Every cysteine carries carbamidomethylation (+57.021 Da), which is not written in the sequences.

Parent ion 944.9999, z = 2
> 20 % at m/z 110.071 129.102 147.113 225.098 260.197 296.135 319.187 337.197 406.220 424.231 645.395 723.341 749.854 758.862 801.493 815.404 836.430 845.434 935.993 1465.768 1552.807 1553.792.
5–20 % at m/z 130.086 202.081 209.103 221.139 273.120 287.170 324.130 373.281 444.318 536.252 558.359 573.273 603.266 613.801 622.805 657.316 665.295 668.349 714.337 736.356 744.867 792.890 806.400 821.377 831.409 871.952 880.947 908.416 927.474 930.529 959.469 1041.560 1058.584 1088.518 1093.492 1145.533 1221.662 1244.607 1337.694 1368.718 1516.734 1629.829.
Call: KAHSPFYQEGVSNALLK (0.99)
Monoisotopic mass: 1887.9843 Da
Precursor mass error: +0.5 ppm
Backbone bonds with an ion: 16 of 16
Residues the ladder does not order: none
Fragment annotation:
- immonium H, 110.071
- y(1)-H2O, 129.102
- y(1)-NH3, 130.086
- y(1), 147.113
- internal SN, 202.081
- internal AH, 209.103
- internal HS, 225.098
- y(2), 260.197
- internal SNA, 273.120
- internal AHS, 296.135
- b(3)-H2O, 319.187
- b(3), 337.197
- y(3), 373.281
- b(4)-H2O, 406.220
- b(4), 424.231
- y(4), 444.318
- b(9)-NH3²⁺, 536.252
- y(5), 558.359
- b(10)²⁺, 573.273
- b(11)-H2O²⁺, 613.801
- b(11)²⁺, 622.805
- y(6), 645.395
- b(12)-H2O²⁺, 657.316
- internal PFYQE, 665.295
- b(6), 668.349
- b(13)-H2O²⁺, 714.337
- b(13)²⁺, 723.341
- b(14)-H2O²⁺, 749.854
- b(14)²⁺, 758.862
- y(8), 801.493
- b(15)-H2O²⁺, 806.400
- b(15)²⁺, 815.404
- b(7), 831.409
- y(15)-H2O²⁺, 836.430
- y(15)²⁺, 845.434
- b(16)²⁺, 871.952
- y(16)²⁺, 880.947
- y(9), 930.529
- parent-H2O²⁺, 935.993
- b(8), 959.469
- y(10)-NH3, 1041.560
- y(10), 1058.584
- b(9), 1088.518
- b(10), 1145.533
- y(11), 1221.662
- b(11), 1244.607
- y(12), 1368.718
- y(13), 1465.768
- b(14), 1516.734
- y(14), 1552.807
- b(15), 1629.829

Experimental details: Conditions of this sample: run type: standard. Spectra were acquired by HCD fragmentation. The sample consists of synthetic peptides.